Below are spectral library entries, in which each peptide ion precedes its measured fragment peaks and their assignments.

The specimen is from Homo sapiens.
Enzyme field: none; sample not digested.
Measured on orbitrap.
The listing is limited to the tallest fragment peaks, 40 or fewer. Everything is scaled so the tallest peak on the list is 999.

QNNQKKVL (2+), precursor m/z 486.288
129.10 / 999
84.08 / 773 <immonium K-NH3>
72.08 / 505 <immonium V>
70.07 / 323
822.46 / 242 <b7-H2O>
953.54 / 224
86.10 / 213 <immonium L/I>
84.04 / 197 <immonium Q-NH3>
101.07 / 168 <a1>
231.17 / 151 <y2>
795.45 / 146
132.10 / 136 <y1>
110.07 / 121
595.29 / 96 <b5-H2O>
226.08 / 94 <b2-NH3>
243.11 / 89 <b2>
724.38 / 86 <b6-NH3>
805.44 / 86
226.16 / 77
136.08 / 75
340.13 / 70 <b3-NH3>
357.15 / 67 <b3>
468.18 / 65 <b4-NH3>
74.06 / 63
158.13 / 62
225.10 / 57 <b2-H2O>
257.20 / 56
723.39 / 53 <b6-H2O>
359.27 / 52 <y3>
840.47 / 50 <b7>
579.25 / 50
598.37 / 49
362.20 / 48 <b6-H2O 2+>
218.33 / 47
87.06 / 43 <immonium N>
707.35 / 41
198.09 / 40
183.15 / 39
323.10 / 36
451.16 / 36
Posterior probability: 99%

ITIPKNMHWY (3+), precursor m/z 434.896
187.14 / 999 <a2>
975.45 / 831 <y7>
608.30 / 327 <int PKNMH>
1302.68 / 322
159.09 / 294 <immonium W>
129.10 / 231
351.13 / 230
136.08 / 207 <immonium Y>
215.14 / 170 <b2>
794.38 / 150 <int PKNMHW>
142.12 / 142
750.30 / 125 <y5>
505.22 / 121 <y3>
878.40 / 120 <y6>
226.16 / 120 <int PK>
369.26 / 115
580.30 / 115
110.07 / 106 <immonium H>
368.16 / 98 <y2>
383.15 / 90 <int NMH>
120.08 / 86
197.13 / 80 <b2-H2O>
182.08 / 76 <y1>
101.07 / 62
397.69 / 59
697.33 / 49
569.23 / 46 <int NMHW>
977.44 / 45
511.25 / 44 <int KNMH>
324.15 / 43 <int HW>
165.05 / 39
130.07 / 39
812.40 / 38
383.70 / 38
406.70 / 32
766.39 / 27
471.24 / 21 <int PKNM>
822.43 / 21
795.39 / 21
341.27 / 20
Posterior probability: 99%